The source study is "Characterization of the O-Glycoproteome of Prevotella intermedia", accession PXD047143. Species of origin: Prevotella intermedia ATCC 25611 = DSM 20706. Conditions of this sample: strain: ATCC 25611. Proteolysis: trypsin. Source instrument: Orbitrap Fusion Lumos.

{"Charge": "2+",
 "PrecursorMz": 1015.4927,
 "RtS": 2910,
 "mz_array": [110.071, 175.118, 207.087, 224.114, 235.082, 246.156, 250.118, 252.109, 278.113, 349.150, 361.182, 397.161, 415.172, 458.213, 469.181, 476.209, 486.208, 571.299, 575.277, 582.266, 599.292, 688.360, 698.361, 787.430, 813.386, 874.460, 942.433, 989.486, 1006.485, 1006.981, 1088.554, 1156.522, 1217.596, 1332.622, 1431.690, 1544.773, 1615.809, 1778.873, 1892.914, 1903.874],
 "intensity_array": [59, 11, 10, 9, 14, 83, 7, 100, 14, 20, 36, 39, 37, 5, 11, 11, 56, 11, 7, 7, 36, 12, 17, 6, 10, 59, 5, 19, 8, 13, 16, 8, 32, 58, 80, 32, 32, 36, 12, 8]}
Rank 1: HNYAIVDEVDSVLVDDAR
Confidence: very strong
Matched intensity: 98%; Protein match: Protein translocase subunit SecA (secA, A0A0T7APW0); Location: 294-311; Taxon: Prevotella intermedia; Residues whose order the peaks leave open: none
Peak labels: 175.118: y1, 246.156: y2, 361.182: y3, 476.209: y4, 575.277: y5, 688.360: y6, 787.430: y7, 874.460: y8, 989.486: y9, 1088.554: y10, 1217.596: y11, 1332.622: y12, 1431.690: y13, 1544.773: y14, 1615.809: y15, 1778.873: y16, 1892.914: y17, 252.109: b2, 415.172: b3, 486.208: b4, 599.292: b5, 698.361: b6, 813.386: b7, 942.433: b8, 1156.522: b10, 235.082: b2-17, 397.161: b3-18, 469.181: b4-17, 582.266: b5-17, 224.114: a2, 458.213: a4, 571.299: a5, 1006.485: precursor-18^2+, 1006.981: precursor-17^2+, 250.118: internal NY-28, 278.113: internal NY, 349.150: internal NYA, 110.071: H immonium